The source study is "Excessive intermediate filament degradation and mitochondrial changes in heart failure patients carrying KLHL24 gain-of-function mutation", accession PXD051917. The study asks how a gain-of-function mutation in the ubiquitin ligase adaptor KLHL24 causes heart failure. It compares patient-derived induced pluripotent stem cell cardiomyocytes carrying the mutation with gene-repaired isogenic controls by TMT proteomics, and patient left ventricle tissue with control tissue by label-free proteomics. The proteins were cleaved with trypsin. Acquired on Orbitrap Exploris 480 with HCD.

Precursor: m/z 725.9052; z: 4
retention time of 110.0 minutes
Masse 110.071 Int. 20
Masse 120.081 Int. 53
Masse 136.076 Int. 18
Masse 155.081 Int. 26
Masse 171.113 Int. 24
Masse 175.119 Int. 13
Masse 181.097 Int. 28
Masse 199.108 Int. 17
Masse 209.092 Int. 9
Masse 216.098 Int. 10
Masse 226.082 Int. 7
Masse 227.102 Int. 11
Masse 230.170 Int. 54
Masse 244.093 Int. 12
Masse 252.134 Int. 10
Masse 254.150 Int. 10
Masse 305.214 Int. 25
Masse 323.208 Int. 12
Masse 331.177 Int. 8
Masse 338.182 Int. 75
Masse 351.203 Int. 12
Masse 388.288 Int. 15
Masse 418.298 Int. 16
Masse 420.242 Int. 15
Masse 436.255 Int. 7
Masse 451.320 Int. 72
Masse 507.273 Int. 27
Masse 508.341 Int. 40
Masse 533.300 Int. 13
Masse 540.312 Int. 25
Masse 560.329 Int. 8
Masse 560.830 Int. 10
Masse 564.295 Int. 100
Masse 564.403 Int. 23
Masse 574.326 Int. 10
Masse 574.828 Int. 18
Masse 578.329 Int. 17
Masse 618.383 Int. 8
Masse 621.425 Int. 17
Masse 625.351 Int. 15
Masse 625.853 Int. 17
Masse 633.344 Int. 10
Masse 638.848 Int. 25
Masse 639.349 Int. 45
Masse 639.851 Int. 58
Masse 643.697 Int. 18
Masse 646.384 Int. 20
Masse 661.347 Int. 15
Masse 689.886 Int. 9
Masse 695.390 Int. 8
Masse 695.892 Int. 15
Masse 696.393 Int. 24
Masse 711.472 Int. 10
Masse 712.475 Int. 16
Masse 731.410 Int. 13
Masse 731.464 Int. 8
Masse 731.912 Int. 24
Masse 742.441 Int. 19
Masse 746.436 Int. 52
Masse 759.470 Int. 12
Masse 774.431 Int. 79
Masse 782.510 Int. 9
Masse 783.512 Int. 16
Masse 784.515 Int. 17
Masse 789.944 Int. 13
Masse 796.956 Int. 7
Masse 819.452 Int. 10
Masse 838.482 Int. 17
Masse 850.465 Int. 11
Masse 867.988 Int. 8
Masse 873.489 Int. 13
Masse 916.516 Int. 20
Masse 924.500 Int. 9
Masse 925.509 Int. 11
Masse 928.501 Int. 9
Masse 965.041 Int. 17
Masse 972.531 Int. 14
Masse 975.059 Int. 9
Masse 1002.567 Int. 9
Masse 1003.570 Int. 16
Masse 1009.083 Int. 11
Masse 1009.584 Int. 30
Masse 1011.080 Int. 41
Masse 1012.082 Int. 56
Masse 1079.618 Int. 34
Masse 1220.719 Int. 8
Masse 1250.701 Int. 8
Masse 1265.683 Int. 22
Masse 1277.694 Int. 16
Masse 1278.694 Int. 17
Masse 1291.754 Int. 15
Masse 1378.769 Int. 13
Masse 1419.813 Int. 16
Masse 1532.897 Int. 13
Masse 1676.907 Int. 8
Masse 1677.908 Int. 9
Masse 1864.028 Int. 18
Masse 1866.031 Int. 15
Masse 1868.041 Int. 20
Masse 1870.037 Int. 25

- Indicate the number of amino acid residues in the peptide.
  22 residues long.

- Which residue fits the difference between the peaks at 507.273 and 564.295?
  For a gap of 57.022, the match is glycine (G), with residue mass 57.021.

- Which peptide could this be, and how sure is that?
  [TMTpro]-DSGPLPTPPGVSLLGEPPK[TMTpro]DYR 99%

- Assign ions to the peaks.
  [(564.30, "b3"), (774.43, "b5"), (338.18, "y2"), (746.44, "a5"), (1079.62, "y6"), (507.27, "b2"), (305.21, "tag ion"), (540.31, "y6 2+"), (1265.68, "y8"), (916.52, "y14 2+"), (742.44, "int(PPK[TMTpro]D)"), (136.08, "imm. Y"), (643.70, "y15 3+"), (965.04, "y15 2+"), (420.24, "b1"), (661.35, "b4"), (972.53, "b7"), (175.12, "y1"), (789.94, "y11 2+"), (1378.77, "y9"), (351.20, "int(PPGV)"), (633.34, "y8 2+"), (252.13, "int(PPG)"), (254.15, "int(PGV)"), (689.89, "y9 2+"), (867.99, "y13 2+")]

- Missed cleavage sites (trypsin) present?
  1 (after K19).